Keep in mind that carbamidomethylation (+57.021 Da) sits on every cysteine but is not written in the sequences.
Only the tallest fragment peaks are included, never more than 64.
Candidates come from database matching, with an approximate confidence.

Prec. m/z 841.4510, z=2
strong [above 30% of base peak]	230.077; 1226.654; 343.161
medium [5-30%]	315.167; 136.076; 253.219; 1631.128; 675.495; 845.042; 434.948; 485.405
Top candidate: DNIIPFLNFFAVGSK
Confidence in the match: 0.60
Runners-up: something unlisted 0.40
Precursor neutral mass: 1680.887 Da
Fragment annotation:
| m/z | ion |
|---|---|
| 230.08 | b2 |
| 1226.65 | y11 |
| 343.16 | b3 |
| 315.17 | a3 |

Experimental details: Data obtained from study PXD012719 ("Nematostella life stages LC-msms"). Sample organism: Nematostella vectensis. The proteins underwent trypsin digestion. Spectrometer: Q Exactive. Processing: isotope clusters collapsed and converted to charge 1; other peaks left as measured.